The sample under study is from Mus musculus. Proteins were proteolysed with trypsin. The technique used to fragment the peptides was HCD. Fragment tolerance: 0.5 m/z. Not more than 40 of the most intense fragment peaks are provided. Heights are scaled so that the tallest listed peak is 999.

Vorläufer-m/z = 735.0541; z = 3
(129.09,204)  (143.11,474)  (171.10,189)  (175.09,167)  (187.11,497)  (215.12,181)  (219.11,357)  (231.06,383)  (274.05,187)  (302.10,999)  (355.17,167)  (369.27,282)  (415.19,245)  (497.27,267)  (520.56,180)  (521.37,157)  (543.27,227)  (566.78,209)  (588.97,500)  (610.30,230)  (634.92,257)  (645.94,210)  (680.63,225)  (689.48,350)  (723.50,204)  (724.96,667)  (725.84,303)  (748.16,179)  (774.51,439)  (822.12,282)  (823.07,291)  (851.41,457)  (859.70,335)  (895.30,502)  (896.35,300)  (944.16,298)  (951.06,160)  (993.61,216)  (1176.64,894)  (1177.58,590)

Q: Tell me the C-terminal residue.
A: Arginine (R)

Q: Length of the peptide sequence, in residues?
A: The peptide has 21 residues.

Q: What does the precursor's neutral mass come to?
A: Computed: 2202.140 Da. Method: (m/z − 1.00728) × 3.

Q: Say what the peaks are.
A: 175.09 is y1 +R, 369.27 is y3 +GH, 497.27 is y4 +Q, 610.30 is y5 +L, 723.50 is y6 +L, 851.41 is y7 +Q, 1176.64 is y10 +PDL, 588.97 is y10++, 645.94 is y11++ +N, 689.48 is y12++ +S, 724.96 is y13++ +A, 774.51 is y14++ +V, 859.70 is y16++ +GL, 895.30 is y17++ +A, 634.92 is y18+++ +L, 231.06 is b2 +DD, 302.10 is b3 +A, 415.19 is b4 +L, 543.27 is b6 +AG, 822.12 is y15-H2O++, 274.05 is a3, 1177.58 is y10 iso1

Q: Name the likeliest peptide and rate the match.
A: DDALAGLVASNPDLQLLQGHR
Conf.: 99%

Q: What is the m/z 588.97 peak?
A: m/z 588.97, ion y10++, the last 10 residues (PDLQLLQGHR), charge 2+.

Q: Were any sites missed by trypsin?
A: The peptide contains none.

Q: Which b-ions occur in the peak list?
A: b2, b3, b4 and b6.